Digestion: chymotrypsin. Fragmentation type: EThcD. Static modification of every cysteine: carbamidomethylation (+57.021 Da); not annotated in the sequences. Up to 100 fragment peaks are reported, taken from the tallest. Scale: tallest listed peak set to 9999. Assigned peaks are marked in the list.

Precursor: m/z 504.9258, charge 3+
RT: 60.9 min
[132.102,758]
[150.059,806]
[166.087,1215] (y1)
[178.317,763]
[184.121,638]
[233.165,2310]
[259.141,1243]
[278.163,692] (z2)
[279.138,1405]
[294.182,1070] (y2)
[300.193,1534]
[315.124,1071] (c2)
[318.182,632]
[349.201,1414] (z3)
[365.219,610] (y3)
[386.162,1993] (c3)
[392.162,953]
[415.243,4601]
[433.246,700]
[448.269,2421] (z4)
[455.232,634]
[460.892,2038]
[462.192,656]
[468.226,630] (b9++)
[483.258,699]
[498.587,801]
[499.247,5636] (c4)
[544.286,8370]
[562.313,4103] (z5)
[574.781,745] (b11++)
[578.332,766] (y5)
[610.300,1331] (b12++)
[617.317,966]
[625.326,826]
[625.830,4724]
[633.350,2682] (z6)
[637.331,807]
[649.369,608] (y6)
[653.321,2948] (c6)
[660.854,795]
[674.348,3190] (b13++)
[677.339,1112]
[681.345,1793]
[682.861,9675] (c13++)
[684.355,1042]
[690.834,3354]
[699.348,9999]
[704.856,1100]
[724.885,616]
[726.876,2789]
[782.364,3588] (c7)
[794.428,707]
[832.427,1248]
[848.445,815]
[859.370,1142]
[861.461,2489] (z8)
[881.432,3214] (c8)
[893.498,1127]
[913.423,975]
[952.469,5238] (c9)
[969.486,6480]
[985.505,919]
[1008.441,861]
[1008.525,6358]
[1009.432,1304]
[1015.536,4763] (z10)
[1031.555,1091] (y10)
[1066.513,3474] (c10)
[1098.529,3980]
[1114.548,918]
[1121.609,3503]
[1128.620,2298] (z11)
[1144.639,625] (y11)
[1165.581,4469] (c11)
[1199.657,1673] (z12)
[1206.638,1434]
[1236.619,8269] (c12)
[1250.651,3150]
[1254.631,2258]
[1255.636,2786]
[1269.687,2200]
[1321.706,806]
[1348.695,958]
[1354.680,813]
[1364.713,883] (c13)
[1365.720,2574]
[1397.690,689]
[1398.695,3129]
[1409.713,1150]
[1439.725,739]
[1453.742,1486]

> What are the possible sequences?
HCALGPEVANVAKF
Confidence in the match: 99%